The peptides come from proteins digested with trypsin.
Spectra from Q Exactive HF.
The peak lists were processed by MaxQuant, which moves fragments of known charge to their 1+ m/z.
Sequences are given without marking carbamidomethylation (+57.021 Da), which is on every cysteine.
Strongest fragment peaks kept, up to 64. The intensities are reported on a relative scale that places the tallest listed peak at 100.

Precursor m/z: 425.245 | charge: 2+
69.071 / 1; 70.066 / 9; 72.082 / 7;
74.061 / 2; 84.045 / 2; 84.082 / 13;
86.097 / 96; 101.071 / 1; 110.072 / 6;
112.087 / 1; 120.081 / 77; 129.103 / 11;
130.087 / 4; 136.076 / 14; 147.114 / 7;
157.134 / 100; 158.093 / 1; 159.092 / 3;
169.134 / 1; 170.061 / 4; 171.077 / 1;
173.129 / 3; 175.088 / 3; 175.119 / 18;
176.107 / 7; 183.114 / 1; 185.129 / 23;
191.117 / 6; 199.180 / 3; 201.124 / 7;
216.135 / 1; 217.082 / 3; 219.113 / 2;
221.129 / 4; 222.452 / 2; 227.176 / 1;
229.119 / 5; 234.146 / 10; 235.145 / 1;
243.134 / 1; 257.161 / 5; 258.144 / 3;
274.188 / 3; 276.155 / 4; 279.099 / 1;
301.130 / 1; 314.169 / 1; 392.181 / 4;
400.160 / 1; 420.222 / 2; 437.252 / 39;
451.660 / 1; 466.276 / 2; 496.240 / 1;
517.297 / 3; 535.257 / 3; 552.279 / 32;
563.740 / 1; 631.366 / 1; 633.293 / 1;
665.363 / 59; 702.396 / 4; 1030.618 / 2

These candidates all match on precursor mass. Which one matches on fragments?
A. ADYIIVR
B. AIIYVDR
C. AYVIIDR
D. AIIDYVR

Best fit: D
Compare the matched b and y ions: 2 for A, 4 for B, 1 for C and 6 for D.

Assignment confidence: very high, 98%
Assignments: 175.119 (y1) | 274.188 (y2) | 437.252 (y3) | 552.279 (y4) | 665.363 (y5) | 185.129 (b2) | 158.093 (y1-NH3) | 257.161 (y2-NH3) | 420.222 (y3-NH3) | 535.257 (y4-NH3) | 157.134 (a2) | 199.180 (int(II-CO)) | 201.124 (int(ID-CO)) | 227.176 (int(II)) | 229.119 (int(ID)) | 279.099 (int(DY)) | 392.181 (int(IDY)) | 72.082 (imm. V) | 86.097 (imm. L/I) | 112.087 (imm. R-NH3) | 136.076 (imm. Y)